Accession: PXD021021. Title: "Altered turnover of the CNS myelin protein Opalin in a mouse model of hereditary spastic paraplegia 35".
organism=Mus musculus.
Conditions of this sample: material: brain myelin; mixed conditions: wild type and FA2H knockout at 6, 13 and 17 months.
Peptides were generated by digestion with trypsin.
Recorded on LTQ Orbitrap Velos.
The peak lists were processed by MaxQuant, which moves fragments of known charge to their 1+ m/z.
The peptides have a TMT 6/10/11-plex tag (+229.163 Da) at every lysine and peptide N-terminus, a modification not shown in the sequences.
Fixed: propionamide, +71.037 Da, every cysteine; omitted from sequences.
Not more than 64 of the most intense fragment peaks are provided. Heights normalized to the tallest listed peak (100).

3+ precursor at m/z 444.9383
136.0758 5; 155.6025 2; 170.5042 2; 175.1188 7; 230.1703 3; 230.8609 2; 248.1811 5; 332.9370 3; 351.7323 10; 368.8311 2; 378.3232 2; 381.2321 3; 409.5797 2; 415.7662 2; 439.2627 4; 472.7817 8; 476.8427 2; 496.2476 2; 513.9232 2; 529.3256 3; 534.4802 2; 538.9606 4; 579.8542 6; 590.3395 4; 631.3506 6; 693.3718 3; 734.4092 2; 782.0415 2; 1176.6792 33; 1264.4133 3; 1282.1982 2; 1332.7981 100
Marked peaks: precursor 1332.7981; b2²⁺ 351.7323; b4²⁺ 472.7817; y1 175.1188; y5 631.3506; b6²⁺ 579.8542; precursor-NH3³⁺ 439.2627; b5²⁺ 529.3256; whole tag 230.1703; b3²⁺ 415.7662
Possible peptides:
1) KDQNLTR (highly likely, 95%)
PTMs: only the fixed ones
Calculated monoisotopic mass: 1331.7927 Da
Precursor mass error: +0.3 ppm
Intensity explained: 63%
Cleavages seen: 5 of 6
Protein's organism: Mus musculus
Residues whose order the peaks leave open: K1-D2